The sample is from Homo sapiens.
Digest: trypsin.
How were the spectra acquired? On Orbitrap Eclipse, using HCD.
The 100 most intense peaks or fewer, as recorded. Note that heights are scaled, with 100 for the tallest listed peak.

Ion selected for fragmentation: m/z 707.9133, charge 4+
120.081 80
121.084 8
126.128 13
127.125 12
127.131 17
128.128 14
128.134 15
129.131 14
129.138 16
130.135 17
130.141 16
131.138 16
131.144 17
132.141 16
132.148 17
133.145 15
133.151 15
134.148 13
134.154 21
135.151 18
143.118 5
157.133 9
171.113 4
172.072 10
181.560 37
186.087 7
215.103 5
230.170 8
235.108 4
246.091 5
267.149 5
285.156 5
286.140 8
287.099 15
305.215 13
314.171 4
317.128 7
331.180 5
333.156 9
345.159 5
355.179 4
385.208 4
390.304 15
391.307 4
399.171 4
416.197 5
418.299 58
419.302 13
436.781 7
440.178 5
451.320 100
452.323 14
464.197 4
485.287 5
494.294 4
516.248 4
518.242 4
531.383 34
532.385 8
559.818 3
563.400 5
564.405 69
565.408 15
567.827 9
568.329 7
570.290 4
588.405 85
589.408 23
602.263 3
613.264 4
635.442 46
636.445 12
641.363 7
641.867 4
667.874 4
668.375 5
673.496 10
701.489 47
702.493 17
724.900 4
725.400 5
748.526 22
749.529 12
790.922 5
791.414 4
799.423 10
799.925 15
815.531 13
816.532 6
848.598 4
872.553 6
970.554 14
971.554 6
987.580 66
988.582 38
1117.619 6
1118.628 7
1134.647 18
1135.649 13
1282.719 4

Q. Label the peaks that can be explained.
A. {"451.320": "y1 +K[TMTpro]", "564.405": "y2 +I", "635.442": "y3 +A", "748.526": "y4 +L", "418.299": "b1 +[TMTpro]-I", "531.383": "b2 +I", "588.405": "b3 +G", "701.489": "b4 +I", "815.531": "b5 +N", "872.553": "b6 +G", "987.580": "b7 +D", "1134.647": "b8 +F", "970.554": "b7-NH3", "1117.619": "b8-NH3", "390.304": "a1", "673.496": "a4", "143.118": "internal IG-CO", "171.113": "internal IG", "172.072": "internal NG", "186.087": "internal AN", "215.103": "internal VD", "246.091": "internal NM", "285.156": "internal GIN", "286.140": "internal VDA", "287.099": "internal NGD", "314.171": "internal VVD", "317.128": "internal ANM", "333.156": "internal FAN", "345.159": "internal NMV", "385.208": "internal VVDA", "416.197": "internal ANMV", "464.197": "internal FANM", "120.081": "imm. F", "305.215": "tag ion", "126.128": "tag reporter", "127.125": "tag reporter", "127.131": "tag reporter", "128.128": "tag reporter", "128.134": "tag reporter", "129.131": "tag reporter", "129.138": "tag reporter", "130.135": "tag reporter", "130.141": "tag reporter", "131.138": "tag reporter", "131.144": "tag reporter", "132.141": "tag reporter", "132.148": "tag reporter", "133.145": "tag reporter", "133.151": "tag reporter", "134.148": "tag reporter", "134.154": "tag reporter", "135.151": "tag reporter", "121.084": "imm. F 13C", "391.307": "a1 13C", "419.302": "b1 13C", "452.323": "y1 13C", "532.385": "b2 13C", "565.408": "y2 13C", "589.408": "b3 13C", "636.445": "y3 13C", "702.493": "b4 13C", "749.529": "y4 13C", "816.532": "b5 13C", "971.554": "b7-NH3 13C", "988.582": "b7 13C", "1118.628": "b8-NH3 13C", "1135.649": "b8 13C"}

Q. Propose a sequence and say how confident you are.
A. [TMTpro]-IIGINGDFFANMVVDAVLAIK[TMTpro] [99%]

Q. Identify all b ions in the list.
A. b1, b2, b3, b4, b5, b6, b7 and b8.